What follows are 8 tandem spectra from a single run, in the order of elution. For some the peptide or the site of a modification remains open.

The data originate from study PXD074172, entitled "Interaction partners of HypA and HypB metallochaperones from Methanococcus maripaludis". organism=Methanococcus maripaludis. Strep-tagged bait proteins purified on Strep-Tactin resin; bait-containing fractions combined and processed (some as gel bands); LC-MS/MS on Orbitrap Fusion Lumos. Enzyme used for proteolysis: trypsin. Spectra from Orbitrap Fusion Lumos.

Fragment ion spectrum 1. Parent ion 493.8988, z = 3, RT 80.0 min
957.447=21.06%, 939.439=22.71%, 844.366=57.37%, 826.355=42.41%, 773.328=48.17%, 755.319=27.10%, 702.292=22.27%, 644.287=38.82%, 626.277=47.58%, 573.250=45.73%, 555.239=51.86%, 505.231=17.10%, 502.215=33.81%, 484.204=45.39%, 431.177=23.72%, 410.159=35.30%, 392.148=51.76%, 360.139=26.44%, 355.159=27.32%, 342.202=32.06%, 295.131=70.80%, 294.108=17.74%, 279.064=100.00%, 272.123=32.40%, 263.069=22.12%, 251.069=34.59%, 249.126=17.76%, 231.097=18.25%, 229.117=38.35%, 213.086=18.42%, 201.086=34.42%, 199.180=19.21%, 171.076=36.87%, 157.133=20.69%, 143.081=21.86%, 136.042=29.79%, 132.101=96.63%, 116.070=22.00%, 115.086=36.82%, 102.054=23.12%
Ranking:
#1 AATEEAAEALIDM[Dioxidation]L (90%)
Matched peaks:
957.447=21.06% "b10", 939.439=22.71% "b10-H2O", 844.366=57.37% "b9", 826.355=42.41% "b9-H2O", 773.328=48.17% "b8", 755.319=27.10% "b8-H2O", 702.292=22.27% "n/a", 644.287=38.82% "b7", 626.277=47.58% "b7-H2O", 573.250=45.73% "b6", 555.239=51.86% "b6-H2O", 505.231=17.10% "y4-H2O", 502.215=33.81% "b5", 484.204=45.39% "b5-H2O", 431.177=23.72% "int ATEE", 410.159=35.30% "y3", 392.148=51.76% "y3-H2O", 360.139=26.44% "int TEE", 355.159=27.32% "b4-H2O", 342.202=32.06% "int LID", 295.131=70.80% "y2", 294.108=17.74% "n/a", 279.064=100.00% "int DM[Dioxidation]", 272.123=32.40% "int EAA", 263.069=22.12% "n/a", 251.069=34.59% "int DM[Dioxidation]-CO", 249.126=17.76% "n/a", 231.097=18.25% "int TE", 229.117=38.35% "int ID", 213.086=18.42% "int TE-H2O", 201.086=34.42% "int EA", 199.180=19.21% "n/a", 171.076=36.87% "n/a", 157.133=20.69% "n/a", 143.081=21.86% "b2", 136.042=29.79% "n/a", 132.101=96.63% "y1", 116.070=22.00% "n/a", 115.086=36.82% "a2", 102.054=23.12% "imm E"

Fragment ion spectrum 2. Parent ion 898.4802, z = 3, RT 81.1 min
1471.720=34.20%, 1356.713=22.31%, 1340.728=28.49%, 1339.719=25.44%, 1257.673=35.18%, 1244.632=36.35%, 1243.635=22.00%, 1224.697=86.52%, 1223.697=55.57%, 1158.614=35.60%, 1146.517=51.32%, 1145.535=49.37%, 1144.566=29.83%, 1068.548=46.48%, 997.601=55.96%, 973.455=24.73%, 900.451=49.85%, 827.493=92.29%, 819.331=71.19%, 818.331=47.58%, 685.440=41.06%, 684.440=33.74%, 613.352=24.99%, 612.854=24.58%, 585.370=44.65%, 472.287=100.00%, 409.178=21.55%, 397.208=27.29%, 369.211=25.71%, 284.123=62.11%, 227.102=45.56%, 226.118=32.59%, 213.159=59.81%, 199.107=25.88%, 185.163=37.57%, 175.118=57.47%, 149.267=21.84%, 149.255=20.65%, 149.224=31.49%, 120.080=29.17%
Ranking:
#1 VIIPQSNFEDVIDPEGIE[Methyl]VIPVTR (40%)
Matched peaks:
1471.720=34.20% "n/a", 1356.713=22.31% "n/a", 1340.728=28.49% "n/a", 1339.719=25.44% "n/a", 1257.673=35.18% "n/a", 1244.632=36.35% "n/a", 1243.635=22.00% "n/a", 1224.697=86.52% "n/a", 1223.697=55.57% "y11", 1158.614=35.60% "n/a", 1146.517=51.32% "n/a", 1145.535=49.37% "n/a", 1144.566=29.83% "n/a", 1068.548=46.48% "n/a", 997.601=55.96% "y9", 973.455=24.73% "n/a", 900.451=49.85% "n/a", 827.493=92.29% "y7", 819.331=71.19% "n/a", 818.331=47.58% "n/a", 685.440=41.06% "n/a", 684.440=33.74% "y6", 613.352=24.99% "n/a", 612.854=24.58% "n/a", 585.370=44.65% "y5", 472.287=100.00% "y4", 409.178=21.55% "n/a", 397.208=27.29% "int PEGI", 369.211=25.71% "n/a", 284.123=62.11% "int PEG", 227.102=45.56% "n/a", 226.118=32.59% "n/a", 213.159=59.81% "b2", 199.107=25.88% "n/a", 185.163=37.57% "a2", 175.118=57.47% "y1", 149.267=21.84% "n/a", 149.255=20.65% "n/a", 149.224=31.49% "n/a", 120.080=29.17% "imm F"

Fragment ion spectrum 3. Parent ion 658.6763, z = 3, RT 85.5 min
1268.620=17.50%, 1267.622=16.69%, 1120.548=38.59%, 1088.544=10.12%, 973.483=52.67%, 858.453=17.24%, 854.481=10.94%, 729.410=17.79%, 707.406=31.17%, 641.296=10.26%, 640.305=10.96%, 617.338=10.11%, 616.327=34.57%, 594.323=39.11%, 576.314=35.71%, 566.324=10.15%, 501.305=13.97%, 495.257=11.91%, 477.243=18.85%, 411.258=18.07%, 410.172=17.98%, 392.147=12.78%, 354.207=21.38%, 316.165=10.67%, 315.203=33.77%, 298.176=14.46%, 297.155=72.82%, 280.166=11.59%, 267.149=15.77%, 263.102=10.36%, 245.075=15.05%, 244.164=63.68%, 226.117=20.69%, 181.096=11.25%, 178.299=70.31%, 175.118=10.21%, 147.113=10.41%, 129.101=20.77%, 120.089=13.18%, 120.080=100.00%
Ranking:
#1 [Delta:H(2)C(2)]-QAAPTVIFFDEIDSVAPK (90%)
Matched peaks:
1268.620=17.50% "y11 iso1", 1267.622=16.69% "y11", 1120.548=38.59% "y10", 1088.544=10.12% "n/a", 973.483=52.67% "y9", 858.453=17.24% "y8", 854.481=10.94% "b8", 729.410=17.79% "y7", 707.406=31.17% "b7", 641.296=10.26% "n/a", 640.305=10.96% "n/a", 617.338=10.11% "n/a", 616.327=34.57% "y6", 594.323=39.11% "b6", 576.314=35.71% "b6-H2O", 566.324=10.15% "a6", 501.305=13.97% "y5", 495.257=11.91% "b5", 477.243=18.85% "b5-H2O", 411.258=18.07% "int PTVI", 410.172=17.98% "int FFD", 392.147=12.78% "int FDE", 354.207=21.38% "n/a", 316.165=10.67% "n/a", 315.203=33.77% "y3", 298.176=14.46% "y3-NH3", 297.155=72.82% "b3", 280.166=11.59% "n/a", 267.149=15.77% "n/a", 263.102=10.36% "int FD", 245.075=15.05% "int DE", 244.164=63.68% "y2", 226.117=20.69% "b2", 181.096=11.25% "n/a", 178.299=70.31% "n/a", 175.118=10.21% "n/a", 147.113=10.41% "y1", 129.101=20.77% "y1-H2O", 120.089=13.18% "n/a", 120.080=100.00% "imm F"

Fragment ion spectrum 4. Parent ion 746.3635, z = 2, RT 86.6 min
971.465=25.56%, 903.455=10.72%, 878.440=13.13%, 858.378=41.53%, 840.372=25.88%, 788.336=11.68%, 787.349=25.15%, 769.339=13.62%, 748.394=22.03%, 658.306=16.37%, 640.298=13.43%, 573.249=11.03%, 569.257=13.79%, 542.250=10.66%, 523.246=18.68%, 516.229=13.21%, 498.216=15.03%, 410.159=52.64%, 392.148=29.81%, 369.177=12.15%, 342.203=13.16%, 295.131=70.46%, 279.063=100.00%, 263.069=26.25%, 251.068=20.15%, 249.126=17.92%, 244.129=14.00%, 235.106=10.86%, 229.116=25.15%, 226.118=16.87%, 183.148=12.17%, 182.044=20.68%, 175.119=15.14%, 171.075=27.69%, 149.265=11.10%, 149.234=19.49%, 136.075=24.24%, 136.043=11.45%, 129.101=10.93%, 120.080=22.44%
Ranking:
#1 AATE[Methyl]EAAEALIEM[Oxidation]L (35%)
Matched peaks:
971.465=25.56% "b10", 903.455=10.72% "n/a", 878.440=13.13% "n/a", 858.378=41.53% "b9", 840.372=25.88% "b9-H2O", 788.336=11.68% "n/a", 787.349=25.15% "b8", 769.339=13.62% "b8-H2O", 748.394=22.03% "n/a", 658.306=16.37% "b7", 640.298=13.43% "b7-H2O", 573.249=11.03% "n/a", 569.257=13.79% "b6-H2O", 542.250=10.66% "n/a", 523.246=18.68% "n/a", 516.229=13.21% "b5", 498.216=15.03% "b5-H2O", 410.159=52.64% "n/a", 392.148=29.81% "n/a", 369.177=12.15% "b4-H2O", 342.203=13.16% "n/a", 295.131=70.46% "n/a", 279.063=100.00% "n/a", 263.069=26.25% "n/a", 251.068=20.15% "n/a", 249.126=17.92% "n/a", 244.129=14.00% "b3", 235.106=10.86% "n/a", 229.116=25.15% "n/a", 226.118=16.87% "b3-H2O", 183.148=12.17% "n/a", 182.044=20.68% "n/a", 175.119=15.14% "n/a", 171.075=27.69% "n/a", 149.265=11.10% "n/a", 149.234=19.49% "n/a", 136.075=24.24% "n/a", 136.043=11.45% "n/a", 129.101=10.93% "n/a", 120.080=22.44% "n/a"

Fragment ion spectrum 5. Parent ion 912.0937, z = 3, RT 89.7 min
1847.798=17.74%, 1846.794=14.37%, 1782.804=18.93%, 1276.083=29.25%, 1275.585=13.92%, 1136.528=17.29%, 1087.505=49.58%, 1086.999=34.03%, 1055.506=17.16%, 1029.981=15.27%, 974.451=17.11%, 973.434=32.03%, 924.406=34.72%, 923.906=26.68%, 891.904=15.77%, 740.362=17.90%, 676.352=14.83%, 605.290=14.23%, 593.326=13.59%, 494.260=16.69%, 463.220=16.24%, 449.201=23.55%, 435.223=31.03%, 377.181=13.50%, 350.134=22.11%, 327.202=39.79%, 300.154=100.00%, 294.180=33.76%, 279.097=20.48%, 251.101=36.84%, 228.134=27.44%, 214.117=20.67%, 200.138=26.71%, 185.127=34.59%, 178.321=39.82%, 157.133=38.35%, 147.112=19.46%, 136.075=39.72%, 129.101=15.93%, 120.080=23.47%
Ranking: unassigned

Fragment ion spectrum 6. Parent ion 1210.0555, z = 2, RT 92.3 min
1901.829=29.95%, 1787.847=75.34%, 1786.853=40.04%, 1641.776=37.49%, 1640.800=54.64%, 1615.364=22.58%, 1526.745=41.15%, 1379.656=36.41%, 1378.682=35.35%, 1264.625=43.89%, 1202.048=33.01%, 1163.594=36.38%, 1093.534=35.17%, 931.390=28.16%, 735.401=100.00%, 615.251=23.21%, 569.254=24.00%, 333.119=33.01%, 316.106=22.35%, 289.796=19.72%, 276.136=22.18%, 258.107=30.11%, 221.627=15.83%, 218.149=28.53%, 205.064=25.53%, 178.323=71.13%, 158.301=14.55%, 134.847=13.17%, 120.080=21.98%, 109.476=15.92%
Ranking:
#1 M[Oxidation]GQGELFNFN[Deamidated]TAEEVFQEIAK (75%)
#2 M[Oxidation]GQGELFN[Deamidated]FNTAEEVFQEIAK (20%)
Positional isomers that this scan does not fully resolve.
Matched peaks, taking the likeliest candidate:
1901.829=29.95% "n/a", 1787.847=75.34% "y15", 1786.853=40.04% "n/a", 1641.776=37.49% "n/a", 1640.800=54.64% "y14", 1615.364=22.58% "n/a", 1526.745=41.15% "y13", 1379.656=36.41% "y12", 1378.682=35.35% "n/a", 1264.625=43.89% "y11", 1202.048=33.01% "n/a", 1163.594=36.38% "y10", 1093.534=35.17% "n/a", 931.390=28.16% "n/a", 735.401=100.00% "y6", 615.251=23.21% "b6-NH3", 569.254=24.00% "n/a", 333.119=33.01% "b3", 316.106=22.35% "n/a", 289.796=19.72% "n/a", 276.136=22.18% "int FQ", 258.107=30.11% "int QE", 221.627=15.83% "n/a", 218.149=28.53% "y2", 205.064=25.53% "b2", 178.323=71.13% "n/a", 158.301=14.55% "n/a", 134.847=13.17% "n/a", 120.080=21.98% "imm F", 109.476=15.92% "n/a"

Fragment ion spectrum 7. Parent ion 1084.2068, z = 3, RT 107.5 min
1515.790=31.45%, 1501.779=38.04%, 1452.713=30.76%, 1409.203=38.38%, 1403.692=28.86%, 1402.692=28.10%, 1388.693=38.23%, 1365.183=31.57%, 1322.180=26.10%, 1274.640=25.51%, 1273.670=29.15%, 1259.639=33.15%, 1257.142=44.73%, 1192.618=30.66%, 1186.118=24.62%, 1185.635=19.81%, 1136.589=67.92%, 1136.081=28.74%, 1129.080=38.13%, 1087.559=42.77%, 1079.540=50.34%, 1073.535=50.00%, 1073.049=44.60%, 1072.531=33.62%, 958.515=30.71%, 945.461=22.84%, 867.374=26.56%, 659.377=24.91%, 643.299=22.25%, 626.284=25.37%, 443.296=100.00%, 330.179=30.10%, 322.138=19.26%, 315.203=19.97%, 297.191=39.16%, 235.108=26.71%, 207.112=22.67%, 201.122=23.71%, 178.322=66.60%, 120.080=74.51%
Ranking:
#1 LSFSSSEEIISNVENVLESVEGE[Methyl]VSEPAKK (30%)
Matched peaks:
1515.790=31.45% "y14", 1501.779=38.04% "n/a", 1452.713=30.76% "n/a", 1409.203=38.38% "n/a", 1403.692=28.86% "y13 iso1", 1402.692=28.10% "y13", 1388.693=38.23% "n/a", 1365.183=31.57% "y25²⁺", 1322.180=26.10% "n/a", 1274.640=25.51% "n/a", 1273.670=29.15% "y12", 1259.639=33.15% "n/a", 1257.142=44.73% "y23²⁺", 1192.618=30.66% "y22²⁺", 1186.118=24.62% "n/a", 1185.635=19.81% "n/a", 1136.589=67.92% "y21²⁺ iso1", 1136.081=28.74% "y21²⁺", 1129.080=38.13% "n/a", 1087.559=42.77% "y10", 1079.540=50.34% "y20²⁺", 1073.535=50.00% "n/a", 1073.049=44.60% "n/a", 1072.531=33.62% "n/a", 958.515=30.71% "y9", 945.461=22.84% "n/a", 867.374=26.56% "b8", 659.377=24.91% "y6", 643.299=22.25% "n/a", 626.284=25.37% "n/a", 443.296=100.00% "y4", 330.179=30.10% "b3-H2O", 322.138=19.26% "int SFS", 315.203=19.97% "n/a", 297.191=39.16% "int PAK", 235.108=26.71% "int SF", 207.112=22.67% "int SF-CO", 201.122=23.71% "b2", 178.322=66.60% "n/a", 120.080=74.51% "imm F"

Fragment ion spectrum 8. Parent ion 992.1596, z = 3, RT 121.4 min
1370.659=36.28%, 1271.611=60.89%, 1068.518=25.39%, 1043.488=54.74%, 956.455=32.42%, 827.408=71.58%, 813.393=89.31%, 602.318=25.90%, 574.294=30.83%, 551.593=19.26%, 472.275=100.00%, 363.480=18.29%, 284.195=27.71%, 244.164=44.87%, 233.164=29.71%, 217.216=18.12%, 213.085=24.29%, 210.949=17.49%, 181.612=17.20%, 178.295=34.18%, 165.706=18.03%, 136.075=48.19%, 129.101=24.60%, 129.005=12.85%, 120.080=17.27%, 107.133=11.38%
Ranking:
#1 KVQEIIESASEGYAVVEVSE[Methyl]PDEPVEK (15%)
#2 KVQEIIESASEGYAVVEVSEPDE[Methyl]PVEK (15%)
#3 KVQEIIESASEGYAVVEVSEPD[Methyl]EPVEK (5%)
Positional isomers that this scan does not fully resolve.
Matched peaks, taking the likeliest candidate:
1370.659=36.28% "y12", 1271.611=60.89% "y11", 1068.518=25.39% "n/a", 1043.488=54.74% "y9", 956.455=32.42% "y8", 827.408=71.58% "n/a", 813.393=89.31% "y7", 602.318=25.90% "n/a", 574.294=30.83% "n/a", 551.593=19.26% "n/a", 472.275=100.00% "y4", 363.480=18.29% "n/a", 284.195=27.71% "n/a", 244.164=44.87% "n/a", 233.164=29.71% "n/a", 217.216=18.12% "n/a", 213.085=24.29% "int PD", 210.949=17.49% "n/a", 181.612=17.20% "n/a", 178.295=34.18% "n/a", 165.706=18.03% "n/a", 136.075=48.19% "imm Y", 129.101=24.60% "y1-H2O", 129.005=12.85% "n/a", 120.080=17.27% "n/a", 107.133=11.38% "n/a"